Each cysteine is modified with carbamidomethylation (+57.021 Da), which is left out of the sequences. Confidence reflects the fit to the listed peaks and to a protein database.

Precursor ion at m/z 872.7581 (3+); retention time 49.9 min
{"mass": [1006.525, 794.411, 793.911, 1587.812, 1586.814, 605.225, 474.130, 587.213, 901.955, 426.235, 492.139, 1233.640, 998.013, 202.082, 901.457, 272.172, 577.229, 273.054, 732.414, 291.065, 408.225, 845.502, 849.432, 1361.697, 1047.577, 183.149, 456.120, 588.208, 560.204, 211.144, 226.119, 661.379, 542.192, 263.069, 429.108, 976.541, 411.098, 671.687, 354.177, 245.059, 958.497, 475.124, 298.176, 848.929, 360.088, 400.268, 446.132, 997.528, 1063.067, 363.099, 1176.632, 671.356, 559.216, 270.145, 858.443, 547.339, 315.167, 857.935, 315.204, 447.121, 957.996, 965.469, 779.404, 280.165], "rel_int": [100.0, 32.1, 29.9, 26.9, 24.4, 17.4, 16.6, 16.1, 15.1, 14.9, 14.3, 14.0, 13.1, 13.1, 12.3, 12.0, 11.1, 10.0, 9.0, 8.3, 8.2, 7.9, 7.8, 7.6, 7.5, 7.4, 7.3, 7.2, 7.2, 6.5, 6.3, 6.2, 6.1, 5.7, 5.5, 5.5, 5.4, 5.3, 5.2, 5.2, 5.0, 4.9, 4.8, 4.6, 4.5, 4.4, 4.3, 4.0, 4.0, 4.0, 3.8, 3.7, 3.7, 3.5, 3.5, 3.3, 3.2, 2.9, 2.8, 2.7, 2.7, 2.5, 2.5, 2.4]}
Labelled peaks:
| m/z | ion |
|---|---|
| 272.172 | y2 +PR |
| 400.268 | y3 +K |
| 547.339 | y4 +F |
| 661.379 | y5 +N |
| 732.414 | y6 +A |
| 845.502 | y7 +L |
| 976.541 | y8 +M |
| 1047.577 | y9 +A |
| 1176.632 | y10 +E |
| 1233.640 | y11 +G |
| 1361.697 | y12 +Q |
| 1586.814 | y14 +PQ |
| 793.911 | y14^2+ |
| 857.935 | y15^2+ +Q |
| 901.457 | y16^2+ +S |
| 957.996 | y17^2+ +L |
| 1006.525 | y18^2+ +P |
| 1063.067 | y19^2+ +I |
| 492.139 | b4 |
| 605.225 | b5 +I |
| 848.929 | y15-18^2+ |
| 849.432 | y15-17^2+ |
| 997.528 | y18-18^2+ |
| 998.013 | y18-17^2+ |
| 474.130 | b4-18 |
| 587.213 | b5-18 |
| 577.229 | a5 |
| 183.149 | int. IP-28 |
| 211.144 | int. IP |
| 226.119 | int. QP |
| 280.165 | int. PLS-18 |
| 298.176 | int. PLS |
| 354.177 | int. QPQ |
| 363.099 | int. CSN(deam) |
| 426.235 | int. PLSQ |
| 794.411 | y14^2+ 13C |
| 858.443 | y15^2+ 13C |
| 901.955 | y16^2+ 13C |
| 958.497 | y17^2+ 13C |
| 1587.812 | y14 13C |
Ranked matches:
#1 ECSN(deam)IPLSQPQQGEAMLANFKPR | 99%
Modifications: deamidation on N4
Formula: C111H178N32O37S2
Calculated mass: 2615.2472 Da
Error: +2.0 ppm
Taxon: Homo sapiens
Observed mass: 2615.252 Da

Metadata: Organism of origin: Homo sapiens. Digestion was done with trypsin. Which fragmentation method? HCD.